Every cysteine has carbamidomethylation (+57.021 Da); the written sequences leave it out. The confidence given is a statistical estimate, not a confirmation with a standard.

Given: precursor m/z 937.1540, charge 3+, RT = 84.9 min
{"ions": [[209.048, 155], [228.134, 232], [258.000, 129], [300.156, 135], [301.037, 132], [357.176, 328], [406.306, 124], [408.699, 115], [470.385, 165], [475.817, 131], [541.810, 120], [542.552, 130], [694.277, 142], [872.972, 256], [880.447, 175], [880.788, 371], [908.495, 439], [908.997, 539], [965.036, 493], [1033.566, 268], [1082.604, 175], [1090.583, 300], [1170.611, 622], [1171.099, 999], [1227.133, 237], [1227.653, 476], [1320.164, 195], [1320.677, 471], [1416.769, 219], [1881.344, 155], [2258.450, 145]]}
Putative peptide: AVGEICNHLAATRPTAVNLFWAIER
Confidence: high, 90%
Not ruled out: none
Modifications: only the fixed ones
Error: -3.3 ppm
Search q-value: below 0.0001
From protein: Methylthioribose-1-phosphate isomerase (mtnA, A0A0K2GCA0)
Location: 76-100
Taxon: Nitrospira moscoviensis
Precursor neutral mass: 2808.440 Da
Interpreted peaks: {"228.134": "b3+", "300.156": "GEI internal", "357.176": "b4+", "872.972": "y15++", "880.447": "y23+++", "880.788": "y23+++ 13C", "908.495": "y16++", "908.997": "y16++ 13C", "965.036": "y17++", "1033.566": "y18++", "1090.583": "y19++", "1170.611": "y20++", "1227.133": "y21++", "1320.164": "y23++", "1320.677": "y23++ 13C", "1416.769": "y12+"}

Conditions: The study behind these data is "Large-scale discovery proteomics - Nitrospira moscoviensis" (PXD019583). Material from Nitrospira moscoviensis was analysed. Conditions of this sample: run type: fraction series; strain: M-1; genome: NZ_CP011801.1; material: cells; medium: NOB mineral salts medium with nitrite; setting: membrane bioreactor, steady state; extract: soluble protein fraction, high pH reversed-phase fractionated; fraction: high pH fraction 8. Cleaved with trypsin. Data acquired on Q Exactive.